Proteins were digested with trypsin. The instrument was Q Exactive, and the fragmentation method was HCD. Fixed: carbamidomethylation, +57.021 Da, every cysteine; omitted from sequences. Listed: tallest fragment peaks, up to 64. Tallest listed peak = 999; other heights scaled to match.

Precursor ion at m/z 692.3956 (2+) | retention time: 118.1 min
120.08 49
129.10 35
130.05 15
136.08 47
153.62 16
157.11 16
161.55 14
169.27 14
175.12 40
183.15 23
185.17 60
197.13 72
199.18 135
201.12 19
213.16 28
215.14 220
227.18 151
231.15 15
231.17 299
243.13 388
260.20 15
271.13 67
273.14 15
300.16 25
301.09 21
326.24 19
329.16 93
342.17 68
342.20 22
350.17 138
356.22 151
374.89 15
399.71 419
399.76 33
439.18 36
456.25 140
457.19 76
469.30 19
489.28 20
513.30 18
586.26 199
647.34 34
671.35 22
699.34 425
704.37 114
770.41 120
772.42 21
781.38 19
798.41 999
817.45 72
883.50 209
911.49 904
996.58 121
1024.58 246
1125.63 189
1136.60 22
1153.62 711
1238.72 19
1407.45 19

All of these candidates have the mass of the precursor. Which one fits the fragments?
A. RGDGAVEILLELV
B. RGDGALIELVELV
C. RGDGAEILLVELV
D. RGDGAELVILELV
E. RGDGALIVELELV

Answer: D

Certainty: 0.99
Peak annotations: 199.18 = internal IL-CO | 213.16 = y2-H2O+ | 215.14 = internal EL-CO | 227.18 = internal IL | 231.17 = y2+ | 243.13 = internal EL | 326.24 = internal LVI | 329.16 = b3+ | 342.20 = y3-H2O+ | 350.17 = b7++ | 356.22 = internal ILE | 399.71 = b8++ | 456.25 = b9++ | 469.30 = internal ILEL | 586.26 = b6+ | 671.35 = a7+ | 699.34 = b7+ | 770.41 = a8+ | 781.38 = b8-NH3+ | 798.41 = b8+ | 883.50 = a9+ | 911.49 = b9+ | 996.58 = a10+ | 1024.58 = b10+ | 1125.63 = a11+ | 1136.60 = b11-NH3+ | 1153.62 = b11+